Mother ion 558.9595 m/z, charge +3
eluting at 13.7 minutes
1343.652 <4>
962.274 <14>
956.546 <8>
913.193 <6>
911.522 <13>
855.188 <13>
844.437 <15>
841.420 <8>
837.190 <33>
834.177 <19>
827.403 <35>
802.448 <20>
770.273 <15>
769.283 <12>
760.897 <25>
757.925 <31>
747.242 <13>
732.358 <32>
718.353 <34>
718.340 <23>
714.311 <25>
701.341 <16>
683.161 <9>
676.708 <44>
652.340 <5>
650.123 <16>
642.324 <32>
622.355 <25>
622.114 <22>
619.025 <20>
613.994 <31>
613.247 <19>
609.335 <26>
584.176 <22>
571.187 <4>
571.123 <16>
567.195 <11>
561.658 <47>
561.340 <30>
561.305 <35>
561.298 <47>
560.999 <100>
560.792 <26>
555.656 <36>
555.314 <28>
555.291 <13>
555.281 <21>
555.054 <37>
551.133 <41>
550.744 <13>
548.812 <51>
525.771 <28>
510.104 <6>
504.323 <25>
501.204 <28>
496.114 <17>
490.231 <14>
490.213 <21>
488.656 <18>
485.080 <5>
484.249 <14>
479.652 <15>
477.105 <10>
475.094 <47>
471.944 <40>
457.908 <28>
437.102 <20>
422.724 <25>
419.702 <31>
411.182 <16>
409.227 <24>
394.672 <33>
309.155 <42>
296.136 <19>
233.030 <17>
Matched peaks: b5(2+) at 309.155, b7-17 at 827.403, y6 at 718.353, b9(2+) at 560.792, b7(2+) at 422.724, b6-17 at 714.311, b7 at 844.437, y4 at 484.249, y5 at 555.291
Likeliest peptide: KTSHYNILYAAEKH (high)
Formula: C76H115N21O22
Bond coverage: 5 of 13
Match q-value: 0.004
Protein match: Ubiquitin thioesterase OTUB2 (Otub2, Q9CQX0)
Residues: 221-234
Species: Mus musculus
Stretches of unproven order: K1-Y5, N6-I7, A11-H14

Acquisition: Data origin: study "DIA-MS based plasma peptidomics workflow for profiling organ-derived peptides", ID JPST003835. Sample source (organism): Mus musculus. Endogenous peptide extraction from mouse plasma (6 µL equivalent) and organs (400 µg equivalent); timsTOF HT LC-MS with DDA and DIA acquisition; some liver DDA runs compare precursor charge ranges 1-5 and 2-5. Sample details: material: liver; extract: endogenous peptide extract. The peptides were measured without protease digestion. Instrument used: timsTOF HT.